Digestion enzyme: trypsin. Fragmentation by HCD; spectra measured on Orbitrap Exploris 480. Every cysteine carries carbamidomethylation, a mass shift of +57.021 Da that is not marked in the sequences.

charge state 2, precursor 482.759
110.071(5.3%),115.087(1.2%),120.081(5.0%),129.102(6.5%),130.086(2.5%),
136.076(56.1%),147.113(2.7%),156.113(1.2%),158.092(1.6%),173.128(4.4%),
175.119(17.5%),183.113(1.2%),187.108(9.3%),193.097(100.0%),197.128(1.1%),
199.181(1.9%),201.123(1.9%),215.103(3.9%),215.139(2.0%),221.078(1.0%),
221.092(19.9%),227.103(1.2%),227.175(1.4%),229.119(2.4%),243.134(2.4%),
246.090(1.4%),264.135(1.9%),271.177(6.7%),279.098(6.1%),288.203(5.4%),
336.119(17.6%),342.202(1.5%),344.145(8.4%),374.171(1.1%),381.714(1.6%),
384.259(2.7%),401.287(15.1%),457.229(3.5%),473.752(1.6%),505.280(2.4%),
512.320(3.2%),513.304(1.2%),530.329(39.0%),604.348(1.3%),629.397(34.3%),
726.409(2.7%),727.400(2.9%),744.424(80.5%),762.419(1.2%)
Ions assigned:
- a2, 193.10
- y6, 744.42
- imm Y, 136.08
- y4, 530.33
- y5, 629.40
- b2, 221.09
- b3, 336.12
- y1, 175.12
- y3, 401.29
- internal DV-CO, 187.11
- internal DVE, 344.15
- y2-NH3, 271.18
- internal YD, 279.10
- y2, 288.20
- internal DV, 215.10
- internal DVEI, 457.23
- y4-H2O, 512.32
- y6-NH3, 727.40
- y6-H2O, 726.41
- y3-NH3, 384.26
- internal EI, 243.13
- internal VE, 229.12
- internal EI-CO, 215.14
- internal II-CO, 199.18
- internal VE-CO, 201.12
- y1-NH3, 158.09
- prec-H2O^2, 473.75
- internal VEI, 342.20
- internal II, 227.18
- y4-NH3, 513.30
ID: GYDVEIIR (99%)
Modifications: none | Elemental formula: C43H69N11O14 | Theoretical neutral mass: 963.5025 Da | Matched intensity: 91% | Backbone bonds with an ion: 6 of 7 | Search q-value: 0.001 | Neutral mass: 963.503 Da | Specificity: one end was not made by the enzyme